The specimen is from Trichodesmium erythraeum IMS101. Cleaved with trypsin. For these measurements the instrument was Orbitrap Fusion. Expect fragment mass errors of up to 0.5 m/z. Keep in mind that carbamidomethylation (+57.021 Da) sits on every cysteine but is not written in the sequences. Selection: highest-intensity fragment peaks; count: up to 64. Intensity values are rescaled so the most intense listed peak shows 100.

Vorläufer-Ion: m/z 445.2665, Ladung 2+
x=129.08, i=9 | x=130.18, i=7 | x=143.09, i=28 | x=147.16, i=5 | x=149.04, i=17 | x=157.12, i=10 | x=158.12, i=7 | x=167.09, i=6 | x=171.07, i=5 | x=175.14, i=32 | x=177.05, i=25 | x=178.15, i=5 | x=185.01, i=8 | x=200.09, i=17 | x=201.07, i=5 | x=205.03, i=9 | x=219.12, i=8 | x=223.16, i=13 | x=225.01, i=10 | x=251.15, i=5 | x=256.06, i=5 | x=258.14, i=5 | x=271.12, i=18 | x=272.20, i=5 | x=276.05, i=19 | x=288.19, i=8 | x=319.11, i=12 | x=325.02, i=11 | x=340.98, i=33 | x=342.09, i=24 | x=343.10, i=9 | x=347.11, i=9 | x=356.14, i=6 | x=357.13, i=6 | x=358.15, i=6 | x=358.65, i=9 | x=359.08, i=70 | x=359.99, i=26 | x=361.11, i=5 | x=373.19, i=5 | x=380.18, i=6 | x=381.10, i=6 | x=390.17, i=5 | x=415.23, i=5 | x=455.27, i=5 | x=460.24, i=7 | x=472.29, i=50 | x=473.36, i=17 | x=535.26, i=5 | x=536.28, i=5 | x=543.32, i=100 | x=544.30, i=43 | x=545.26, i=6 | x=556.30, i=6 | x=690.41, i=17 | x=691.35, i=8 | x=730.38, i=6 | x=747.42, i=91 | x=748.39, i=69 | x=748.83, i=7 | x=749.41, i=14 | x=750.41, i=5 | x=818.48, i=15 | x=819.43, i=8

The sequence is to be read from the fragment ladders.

Precursor record: m/z 445.2665 | charge 2+ | neutral mass 888.518 Da.

y series | from C-terminus | start H2O + H+ (19.018):
y1 175.14: +156.12 = R
y2 288.19: +113.05 = L/I
y3 359.08: +70.89 = A
y4 472.29: +113.21 = L/I
y5 543.32: +71.03 = A
y6 690.41: +147.09 = F
y7 747.42: +57.01 = G
y8 818.48: +71.06 = A
Whole peptide (MH+) minus the last y ion: 71.05 = A

b ions in order from the N-terminus, measured from a proton (1.007):
b2 143.09: +142.08 = a gap consistent with A + A
b3 200.09: +57.00 = G
b4 347.11: +147.02 = F

It matches AAGFALAIR, which is 888.518 Da by calculation. These steps cannot tell L from I.

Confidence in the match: firm
Peaks accounted for: [(143.09, "b2+"), (157.12, "y1-H2O+"), (175.14, "y1+"), (200.09, "b3+"), (271.12, "y2-NH3+"), (288.19, "y2+"), (319.11, "a4+"), (347.11, "b4+"), (359.08, "y3+"), (390.17, "a5+"), (455.27, "y4-NH3+"), (472.29, "y4+"), (473.36, "y4+ isotope"), (543.32, "y5+"), (544.30, "y5+ isotope"), (690.41, "y6+"), (691.35, "y6+ isotope"), (730.38, "y7-NH3+"), (747.42, "y7+"), (818.48, "y8+"), (819.43, "y8+ isotope")]